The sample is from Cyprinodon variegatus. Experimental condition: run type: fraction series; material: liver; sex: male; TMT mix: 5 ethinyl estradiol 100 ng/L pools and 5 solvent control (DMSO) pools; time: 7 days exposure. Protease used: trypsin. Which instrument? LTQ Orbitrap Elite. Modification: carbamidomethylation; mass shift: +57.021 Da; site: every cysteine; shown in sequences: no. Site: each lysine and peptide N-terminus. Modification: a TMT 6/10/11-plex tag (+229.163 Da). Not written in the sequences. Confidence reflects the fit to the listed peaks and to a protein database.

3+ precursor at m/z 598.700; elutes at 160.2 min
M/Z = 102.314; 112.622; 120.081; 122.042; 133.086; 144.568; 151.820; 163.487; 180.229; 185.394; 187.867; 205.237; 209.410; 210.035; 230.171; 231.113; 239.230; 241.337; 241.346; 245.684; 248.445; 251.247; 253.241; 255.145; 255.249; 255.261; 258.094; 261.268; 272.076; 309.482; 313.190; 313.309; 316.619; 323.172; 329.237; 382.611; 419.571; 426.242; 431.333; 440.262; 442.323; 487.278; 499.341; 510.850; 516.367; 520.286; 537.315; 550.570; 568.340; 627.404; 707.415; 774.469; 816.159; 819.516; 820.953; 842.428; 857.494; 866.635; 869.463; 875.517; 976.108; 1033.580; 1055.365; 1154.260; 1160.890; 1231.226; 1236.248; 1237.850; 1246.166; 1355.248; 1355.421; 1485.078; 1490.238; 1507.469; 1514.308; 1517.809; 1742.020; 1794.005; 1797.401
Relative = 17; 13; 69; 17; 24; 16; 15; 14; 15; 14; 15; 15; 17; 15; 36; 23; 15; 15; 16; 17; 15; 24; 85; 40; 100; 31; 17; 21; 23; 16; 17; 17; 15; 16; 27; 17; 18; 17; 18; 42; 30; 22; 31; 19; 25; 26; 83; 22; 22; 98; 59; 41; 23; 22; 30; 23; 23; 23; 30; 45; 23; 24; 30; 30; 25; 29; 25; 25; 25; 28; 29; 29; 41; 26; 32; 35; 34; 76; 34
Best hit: VLGQFTLVGIPPAPR
Confidence in the match: 0.99
Modifications: only the fixed ones
Share of listed intensity explained: 29%
Cleavages seen: 9 of 14
Neutral mass: 1793.078 Da
Fragment matches: y4 at 440.262, y5 at 537.315, y7 at 707.415, b1 at 329.237, b2 at 442.323, b3 at 499.341, b4 at 627.404, b5 at 774.469, b6 at 875.517, y2-NH3 at 255.145, y5-NH3 at 520.286, b6-H2O at 857.494, imm. F at 120.081, intact tag at 230.171